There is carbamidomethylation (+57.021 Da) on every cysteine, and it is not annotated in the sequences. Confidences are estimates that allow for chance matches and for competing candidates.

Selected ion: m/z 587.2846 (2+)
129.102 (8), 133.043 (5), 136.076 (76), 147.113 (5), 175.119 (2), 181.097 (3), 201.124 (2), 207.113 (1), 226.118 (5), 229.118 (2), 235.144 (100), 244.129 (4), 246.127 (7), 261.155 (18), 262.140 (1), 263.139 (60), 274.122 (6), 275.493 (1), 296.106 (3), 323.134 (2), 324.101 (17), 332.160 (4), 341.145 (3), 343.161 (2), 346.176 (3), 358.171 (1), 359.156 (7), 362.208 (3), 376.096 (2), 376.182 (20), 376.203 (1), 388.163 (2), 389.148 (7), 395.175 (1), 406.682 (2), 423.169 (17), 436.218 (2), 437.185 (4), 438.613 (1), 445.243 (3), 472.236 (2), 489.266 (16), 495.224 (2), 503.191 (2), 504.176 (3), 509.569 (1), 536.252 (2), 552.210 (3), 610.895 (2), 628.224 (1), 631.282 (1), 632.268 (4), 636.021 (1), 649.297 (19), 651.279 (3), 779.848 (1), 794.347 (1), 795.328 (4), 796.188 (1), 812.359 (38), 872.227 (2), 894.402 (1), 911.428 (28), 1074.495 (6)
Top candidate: VYVYCIN(deam)NK
Match confidence: 0.90
Other contenders: VYVYCINN(deam)K (0.05)
Modified residues: deamidation on N7 | Molecular formula: C53H80N12O16S | Theoretical neutral mass: 1172.5536 Da | Share of listed intensity explained: 90% | Backbone bonds with an ion: 8 of 8 | Taxon: Homo sapiens | Neutral mass: 1172.555 Da
Fragment ions, taking the likeliest candidate: y1+ (147.113), y2+ (261.155), y3+ (376.182), y4+ (489.266), y5+ (649.297), y6+ (812.359), y6++ (406.682), y7+ (911.428), y8+ (1074.495), b2+ (263.139), b3+ (362.208), y1-H2O+ (129.102), y2-NH3+ (244.129), y3-H2O+ (358.171), y3-NH3+ (359.156), y4-NH3+ (472.236), y5-NH3+ (632.268), y6-NH3+ (795.328), y7-NH3+ (894.402), a2+ (235.144), IN(deam)-CO internal (201.124), IN(deam) internal (229.118), CI-CO internal (246.127), CI internal (274.122), YC-CO internal (296.106), YC internal (324.101), IN(deam)N internal (343.161), CIN(deam) internal (389.148), VYC internal (423.169), YCI internal (437.185), CIN(deam)N internal (503.191), VYCI internal (536.252), YCIN(deam) internal (552.210), imm(C(cam)) (133.043), imm(Y) (136.076)

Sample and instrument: The sample was sourced from Homo sapiens. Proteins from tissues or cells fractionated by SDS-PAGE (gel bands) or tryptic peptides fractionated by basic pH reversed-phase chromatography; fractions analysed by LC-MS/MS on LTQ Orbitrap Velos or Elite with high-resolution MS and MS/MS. Sample conditions: clinical group: histologically normal; time: adult; material: ovary; extract: SDS-PAGE gel protein fractionation; method: gel fractionation, LTQ Orbitrap Elite; fraction: 01. Protease: trypsin. Ions fragmented via HCD.